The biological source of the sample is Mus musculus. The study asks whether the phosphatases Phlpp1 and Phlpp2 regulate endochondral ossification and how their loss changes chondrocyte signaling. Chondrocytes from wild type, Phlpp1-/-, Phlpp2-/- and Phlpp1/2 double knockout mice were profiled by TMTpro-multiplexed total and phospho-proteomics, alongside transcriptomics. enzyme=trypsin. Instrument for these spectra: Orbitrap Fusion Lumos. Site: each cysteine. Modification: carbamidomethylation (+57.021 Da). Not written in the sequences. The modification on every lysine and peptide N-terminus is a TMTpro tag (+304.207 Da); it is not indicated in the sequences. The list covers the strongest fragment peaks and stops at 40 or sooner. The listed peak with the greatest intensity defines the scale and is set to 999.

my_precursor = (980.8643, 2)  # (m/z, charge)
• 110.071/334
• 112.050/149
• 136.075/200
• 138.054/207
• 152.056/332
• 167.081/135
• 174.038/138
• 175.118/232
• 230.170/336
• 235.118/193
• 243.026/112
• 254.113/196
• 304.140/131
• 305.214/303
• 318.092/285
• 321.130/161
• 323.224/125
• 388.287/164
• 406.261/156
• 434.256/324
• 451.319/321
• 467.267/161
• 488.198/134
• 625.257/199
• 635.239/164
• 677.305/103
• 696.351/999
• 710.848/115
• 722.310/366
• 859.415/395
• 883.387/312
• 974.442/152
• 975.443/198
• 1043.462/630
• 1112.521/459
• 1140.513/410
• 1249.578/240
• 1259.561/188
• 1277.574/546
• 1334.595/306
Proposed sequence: EFDYDS(+79.97)PHGLDS(+79.97)D [99%]
PTMs: phosphorylation on S6 and phosphorylation on S12
Calculated mass: 1959.7137 Da
Cleavages seen: 4 of 12
Species: Mus musculus
Measured neutral mass: 1959.714 Da
Residues whose order the peaks leave open: F2-D3, S6-D13
Ions assigned: b(1) (434.256); b(3) (696.351); b(4) (859.415); b(5) (974.442); y(3)-98 (318.092); y(5)-98 (488.198); y(6)-98 (625.257); y(7)-98 (722.310); b(6)-98 (1043.462); b(7)-98 (1140.513); b(8)-98 (1277.574); b(9)-98 (1334.595); a(1) (406.261); int PH (235.118); imm(H) (110.071); imm(Y) (136.075); whole tag (305.214)